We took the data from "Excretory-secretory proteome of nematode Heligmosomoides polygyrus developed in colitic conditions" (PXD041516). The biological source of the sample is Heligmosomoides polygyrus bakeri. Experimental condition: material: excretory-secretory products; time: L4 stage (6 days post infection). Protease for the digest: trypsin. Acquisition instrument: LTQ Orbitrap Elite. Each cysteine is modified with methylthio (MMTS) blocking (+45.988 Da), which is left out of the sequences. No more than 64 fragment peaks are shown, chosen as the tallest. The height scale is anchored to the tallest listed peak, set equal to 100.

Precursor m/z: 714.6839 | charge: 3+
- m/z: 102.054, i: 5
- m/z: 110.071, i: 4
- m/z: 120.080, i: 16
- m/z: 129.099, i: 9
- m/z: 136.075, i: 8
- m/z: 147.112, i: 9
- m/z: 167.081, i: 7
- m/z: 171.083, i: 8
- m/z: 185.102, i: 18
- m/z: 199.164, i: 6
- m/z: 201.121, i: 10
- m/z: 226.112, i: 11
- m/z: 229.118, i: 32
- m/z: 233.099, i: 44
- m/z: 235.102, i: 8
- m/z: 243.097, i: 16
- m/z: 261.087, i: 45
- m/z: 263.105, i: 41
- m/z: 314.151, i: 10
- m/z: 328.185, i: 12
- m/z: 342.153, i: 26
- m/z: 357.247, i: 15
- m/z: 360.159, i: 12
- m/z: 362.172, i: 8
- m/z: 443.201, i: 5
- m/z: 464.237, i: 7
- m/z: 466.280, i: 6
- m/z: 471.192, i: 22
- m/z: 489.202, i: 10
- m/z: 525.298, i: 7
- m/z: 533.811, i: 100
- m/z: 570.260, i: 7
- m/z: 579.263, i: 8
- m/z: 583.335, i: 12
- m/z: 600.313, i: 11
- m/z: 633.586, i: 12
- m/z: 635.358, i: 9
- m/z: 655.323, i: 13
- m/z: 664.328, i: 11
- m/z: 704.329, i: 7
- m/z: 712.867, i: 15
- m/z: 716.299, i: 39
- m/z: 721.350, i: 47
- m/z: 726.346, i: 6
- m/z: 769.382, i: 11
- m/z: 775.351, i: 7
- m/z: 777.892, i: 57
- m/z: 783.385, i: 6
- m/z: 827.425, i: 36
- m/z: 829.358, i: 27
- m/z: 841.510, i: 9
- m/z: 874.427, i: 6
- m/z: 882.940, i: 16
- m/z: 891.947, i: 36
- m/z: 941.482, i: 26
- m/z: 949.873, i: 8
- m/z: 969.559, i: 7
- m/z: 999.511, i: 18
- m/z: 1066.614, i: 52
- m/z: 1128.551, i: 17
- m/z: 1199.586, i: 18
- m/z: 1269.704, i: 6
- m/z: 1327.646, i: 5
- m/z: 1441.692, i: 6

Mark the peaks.
147.11 y1
464.24 y4
579.26 y5
999.51 y9
1128.55 y10
1199.59 y11
1327.65 y12
664.33 y12++
1441.69 y13
721.35 y13++
777.89 y14++
827.43 y15++
891.95 y16++
941.48 y17++
261.09 b2
360.16 b3
489.20 b4
655.32 y12-H2O++
769.38 y14-NH3++
882.94 y16-H2O++
471.19 b4-H2O
570.26 b5-H2O
102.05 a1
229.12 internal-VE
328.19 internal-VEV
110.07 immonium H

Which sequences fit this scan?
EMVEVLNQAEGIIHDTESK
Estimated probability: 99%
Runners-up: nothing close